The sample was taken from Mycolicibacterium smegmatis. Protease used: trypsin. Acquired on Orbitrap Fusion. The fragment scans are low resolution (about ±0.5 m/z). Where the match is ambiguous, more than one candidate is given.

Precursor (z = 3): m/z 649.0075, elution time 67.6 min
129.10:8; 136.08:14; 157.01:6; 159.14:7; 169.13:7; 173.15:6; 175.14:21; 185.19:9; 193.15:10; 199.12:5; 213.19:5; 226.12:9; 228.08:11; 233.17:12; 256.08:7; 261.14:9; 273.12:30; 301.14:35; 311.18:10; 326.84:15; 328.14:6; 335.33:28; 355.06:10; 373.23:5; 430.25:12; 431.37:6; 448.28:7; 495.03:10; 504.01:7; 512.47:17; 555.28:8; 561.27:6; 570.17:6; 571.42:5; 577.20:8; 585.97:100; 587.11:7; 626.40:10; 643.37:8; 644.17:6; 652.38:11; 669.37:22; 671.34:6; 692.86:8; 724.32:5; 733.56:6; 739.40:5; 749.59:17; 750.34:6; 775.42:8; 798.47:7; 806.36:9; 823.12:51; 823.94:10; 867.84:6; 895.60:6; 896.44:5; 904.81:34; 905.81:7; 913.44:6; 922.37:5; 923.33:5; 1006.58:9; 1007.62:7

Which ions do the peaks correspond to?
175.14 (y1 +R), 669.37 (y6), 335.33 (y6++), 798.47 (y7 +E), 512.47 (y9++ +PQ), 585.97 (y10++ +F), 692.86 (y12++ +VD), 749.59 (y13++ +L), 823.12 (y14++ +F), 904.81 (y15++ +Y), 301.14 (b2 +HY), 448.28 (b3 +F), 561.27 (b4 +L), 775.42 (b6 +VD), 922.37 (b7 +F), 555.28 (y5-NH3), 652.38 (y6-NH3), 1006.58 (y9-NH3), 430.25 (b3-H2O), 273.12 (a2), 136.08 (Imm-Y), 1007.62 (y9-NH3 13C)

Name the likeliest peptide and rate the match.
HYFLVDFPQEPGALRR (prob. 99%)